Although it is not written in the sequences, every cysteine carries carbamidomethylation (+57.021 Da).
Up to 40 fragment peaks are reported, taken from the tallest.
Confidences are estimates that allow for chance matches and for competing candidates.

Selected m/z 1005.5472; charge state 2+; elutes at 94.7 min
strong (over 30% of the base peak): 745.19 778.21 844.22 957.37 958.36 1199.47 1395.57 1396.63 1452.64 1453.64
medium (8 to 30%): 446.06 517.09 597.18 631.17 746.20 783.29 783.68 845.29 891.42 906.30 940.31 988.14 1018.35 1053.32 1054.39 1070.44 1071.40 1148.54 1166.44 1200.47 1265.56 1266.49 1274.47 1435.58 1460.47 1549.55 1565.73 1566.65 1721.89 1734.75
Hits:
  VESEIGPVEILVNNAGITR (prob. 99%)
Chemical formula: C87H148N24O30
Theoretical neutral mass: 2009.0793 Da
Error: +0.3 ppm
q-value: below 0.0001
Observed mass: 2009.080 Da
Assignments: y4 446.06, y5 517.09, b6-H2O 597.18, y6 631.17, y7 745.19, y7 M+1 746.20, a8 or y15^2 783.29, y8 844.22, y8 M+1 845.29, y17^2 891.42, b9 940.31, y9 957.37, y9 M+1 958.36, b10 1053.32, b10 M+1 1054.39, y10 1070.44, y10 M+1 1071.40, b11 1166.44, y11 1199.47, y11 M+1 1200.47, b12 1265.56, b12 M+1 1266.49, y13 1395.57, y13 M+1 1396.63, y14-NH3 1435.58, y14 1452.64, y14 M+1 1453.64, y15 1565.73, y15 M+1 1566.65, b17 1734.75

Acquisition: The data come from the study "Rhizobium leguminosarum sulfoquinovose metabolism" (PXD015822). The sample material stems from Rhizobium cf. leguminosarum. Experimental condition: material: whole cell lysate; treatment: sulfoquinovose. Proteins were proteolysed with trypsin. MS2 spectra: CID, acquired on LTQ Orbitrap Elite. Fragment masses are of low resolution, good to about 0.5 m/z.